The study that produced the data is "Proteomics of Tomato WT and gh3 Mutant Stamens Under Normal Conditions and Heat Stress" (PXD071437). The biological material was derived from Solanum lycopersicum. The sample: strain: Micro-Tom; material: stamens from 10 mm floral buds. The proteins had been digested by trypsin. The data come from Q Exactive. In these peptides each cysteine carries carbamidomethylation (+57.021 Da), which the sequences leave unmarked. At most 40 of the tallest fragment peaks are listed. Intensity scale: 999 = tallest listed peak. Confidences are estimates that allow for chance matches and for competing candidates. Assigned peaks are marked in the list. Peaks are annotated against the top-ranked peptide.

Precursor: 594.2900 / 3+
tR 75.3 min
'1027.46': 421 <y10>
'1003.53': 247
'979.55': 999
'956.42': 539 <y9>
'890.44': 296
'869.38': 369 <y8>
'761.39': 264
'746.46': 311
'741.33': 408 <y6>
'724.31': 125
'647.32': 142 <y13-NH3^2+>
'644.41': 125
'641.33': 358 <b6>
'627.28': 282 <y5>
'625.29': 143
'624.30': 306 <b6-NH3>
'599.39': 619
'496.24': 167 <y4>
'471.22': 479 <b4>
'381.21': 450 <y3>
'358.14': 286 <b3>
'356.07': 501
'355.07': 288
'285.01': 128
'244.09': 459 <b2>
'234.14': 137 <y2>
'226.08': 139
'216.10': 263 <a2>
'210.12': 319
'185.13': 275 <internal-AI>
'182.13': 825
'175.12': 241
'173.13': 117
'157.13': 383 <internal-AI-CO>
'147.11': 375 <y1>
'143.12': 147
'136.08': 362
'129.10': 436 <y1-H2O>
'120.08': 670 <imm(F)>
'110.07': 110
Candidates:
- NENIVAIASGANMDFSK [99%]
Modified residues: none
Chemical formula: C75H121N21O27S
Calculated mass: 1779.8461 Da
Error: +1.1 ppm
Intensity explained: 53%
Source protein: Threonine dehydratase 2 biosynthetic, chloroplastic (TD2, P25306)
Location: 388-404
Species: Solanum lycopersicum